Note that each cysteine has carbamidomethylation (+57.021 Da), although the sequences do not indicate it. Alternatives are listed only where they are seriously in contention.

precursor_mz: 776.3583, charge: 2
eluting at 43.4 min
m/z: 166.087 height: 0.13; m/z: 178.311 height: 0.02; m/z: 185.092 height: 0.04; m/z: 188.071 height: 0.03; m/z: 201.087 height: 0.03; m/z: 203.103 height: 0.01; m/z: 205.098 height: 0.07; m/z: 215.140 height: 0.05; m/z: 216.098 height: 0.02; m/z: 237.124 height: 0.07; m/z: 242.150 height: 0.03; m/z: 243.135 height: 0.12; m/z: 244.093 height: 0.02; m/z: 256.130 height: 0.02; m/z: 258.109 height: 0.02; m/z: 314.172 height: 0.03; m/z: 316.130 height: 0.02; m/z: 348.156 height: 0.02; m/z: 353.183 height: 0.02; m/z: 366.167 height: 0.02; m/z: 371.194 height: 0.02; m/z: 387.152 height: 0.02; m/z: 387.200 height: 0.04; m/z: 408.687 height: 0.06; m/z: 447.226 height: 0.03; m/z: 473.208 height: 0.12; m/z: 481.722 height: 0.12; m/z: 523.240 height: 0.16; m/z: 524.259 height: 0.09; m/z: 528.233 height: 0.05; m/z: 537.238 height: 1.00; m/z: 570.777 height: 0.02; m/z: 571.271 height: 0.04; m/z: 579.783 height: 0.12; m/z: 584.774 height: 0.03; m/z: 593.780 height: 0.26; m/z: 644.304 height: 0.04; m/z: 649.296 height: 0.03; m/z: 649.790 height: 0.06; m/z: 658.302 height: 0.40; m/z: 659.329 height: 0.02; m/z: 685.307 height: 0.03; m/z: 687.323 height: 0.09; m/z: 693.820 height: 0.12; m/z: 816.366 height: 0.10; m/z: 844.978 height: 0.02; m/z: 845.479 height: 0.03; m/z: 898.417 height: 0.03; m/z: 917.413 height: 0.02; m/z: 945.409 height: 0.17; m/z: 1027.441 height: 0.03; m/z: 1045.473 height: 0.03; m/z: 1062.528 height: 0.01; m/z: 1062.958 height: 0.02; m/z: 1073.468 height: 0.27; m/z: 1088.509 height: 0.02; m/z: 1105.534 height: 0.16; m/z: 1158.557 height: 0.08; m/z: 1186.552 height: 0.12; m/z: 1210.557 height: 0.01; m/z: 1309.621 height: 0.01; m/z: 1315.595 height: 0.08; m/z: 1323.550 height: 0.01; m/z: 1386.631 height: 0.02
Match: RTEHYEEQIEAF
Conf.: 99%
Modified residues: none
Formula: C68H98N18O24
Monoisotopic mass: 1550.7001 Da
Cleavages seen: 9 of 11
Protein: Complement component C9 (C9, P02748)
Neutral mass: 1550.702 Da
Stretches of unproven order: R1-E3
Matched peaks:
m/z: 166.087 height: 0.13 assignment: y1; m/z: 178.311 height: 0.02 assignment: ?; m/z: 185.092 height: 0.04 assignment: ?; m/z: 188.071 height: 0.03 assignment: ?; m/z: 201.087 height: 0.03 assignment: internal-EA; m/z: 203.103 height: 0.01 assignment: ?; m/z: 205.098 height: 0.07 assignment: ?; m/z: 215.140 height: 0.05 assignment: internal-IE-CO; m/z: 216.098 height: 0.02 assignment: ?; m/z: 237.124 height: 0.07 assignment: y2; m/z: 242.150 height: 0.03 assignment: internal-QI; m/z: 243.135 height: 0.12 assignment: internal-IE; m/z: 244.093 height: 0.02 assignment: ?; m/z: 256.130 height: 0.02 assignment: ?; m/z: 258.109 height: 0.02 assignment: internal-EQ; m/z: 314.172 height: 0.03 assignment: internal-IEA; m/z: 316.130 height: 0.02 assignment: ?; m/z: 348.156 height: 0.02 assignment: y3-H2O; m/z: 353.183 height: 0.02 assignment: internal-EQI-H2O; m/z: 366.167 height: 0.02 assignment: y3; m/z: 371.194 height: 0.02 assignment: internal-EQI; m/z: 387.152 height: 0.02 assignment: internal-EEQ; m/z: 387.200 height: 0.04 assignment: b3; m/z: 408.687 height: 0.06 assignment: b6(2+); m/z: 447.226 height: 0.03 assignment: ?; m/z: 473.208 height: 0.12 assignment: b7(2+); m/z: 481.722 height: 0.12 assignment: ?; m/z: 523.240 height: 0.16 assignment: ?; m/z: 524.259 height: 0.09 assignment: b4; m/z: 528.233 height: 0.05 assignment: b8-H2O(2+); m/z: 537.238 height: 1.00 assignment: b8(2+); m/z: 570.777 height: 0.02 assignment: ?; m/z: 571.271 height: 0.04 assignment: ?; m/z: 579.783 height: 0.12 assignment: ?; m/z: 584.774 height: 0.03 assignment: b9-H2O(2+); m/z: 593.780 height: 0.26 assignment: b9(2+); m/z: 644.304 height: 0.04 assignment: ?; m/z: 649.296 height: 0.03 assignment: b10-H2O(2+); m/z: 649.790 height: 0.06 assignment: b10-NH3(2+); m/z: 658.302 height: 0.40 assignment: b10(2+); m/z: 659.329 height: 0.02 assignment: a5; m/z: 685.307 height: 0.03 assignment: b11-NH3(2+); m/z: 687.323 height: 0.09 assignment: b5; m/z: 693.820 height: 0.12 assignment: b11(2+); m/z: 816.366 height: 0.10 assignment: b6; m/z: 844.978 height: 0.02 assignment: ?; m/z: 845.479 height: 0.03 assignment: ?; m/z: 898.417 height: 0.03 assignment: ?; m/z: 917.413 height: 0.02 assignment: a7; m/z: 945.409 height: 0.17 assignment: b7; m/z: 1027.441 height: 0.03 assignment: ?; m/z: 1045.473 height: 0.03 assignment: a8; m/z: 1062.528 height: 0.01 assignment: ?; m/z: 1062.958 height: 0.02 assignment: ?; m/z: 1073.468 height: 0.27 assignment: b8; m/z: 1088.509 height: 0.02 assignment: ?; m/z: 1105.534 height: 0.16 assignment: ?; m/z: 1158.557 height: 0.08 assignment: a9; m/z: 1186.552 height: 0.12 assignment: b9; m/z: 1210.557 height: 0.01 assignment: ?; m/z: 1309.621 height: 0.01 assignment: ?; m/z: 1315.595 height: 0.08 assignment: b10; m/z: 1323.550 height: 0.01 assignment: ?; m/z: 1386.631 height: 0.02 assignment: b11

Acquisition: The sample under study is from Homo sapiens. The sample: method: Orbitrap Fusion Lumos, chymotrypsin digest, EThcD. The proteins underwent chymotrypsin digestion. The fragmentation method was HCD.